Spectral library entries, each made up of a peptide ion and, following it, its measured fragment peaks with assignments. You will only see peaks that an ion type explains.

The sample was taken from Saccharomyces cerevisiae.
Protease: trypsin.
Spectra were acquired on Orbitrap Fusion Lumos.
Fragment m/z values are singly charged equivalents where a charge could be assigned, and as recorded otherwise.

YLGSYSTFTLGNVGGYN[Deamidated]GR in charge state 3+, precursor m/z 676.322
187.144 | 70 = int TL-CO
197.129 | 39 = int TL-H2O
215.139 | 56 = int TL
232.140 | 327 = y2
249.160 | 224 = a2
277.154 | 83 = b2
285.156 | 34 = int LGN
330.140 | 35 = y3-NH3
347.167 | 98 = y3
566.264 | 33 = b5-H2O
567.254 | 142 = y5
624.274 | 999 = y6
723.344 | 115 = y7
837.384 | 141 = y8
877.381 | 133 = y9-NH3
894.408 | 377 = y9
990.460 | 33 = y10-NH3
1002.456 | 126 = b9-H2O
1007.496 | 98 = y10
1091.511 | 33 = y11-NH3
1108.538 | 104 = y11
Match confidence: confident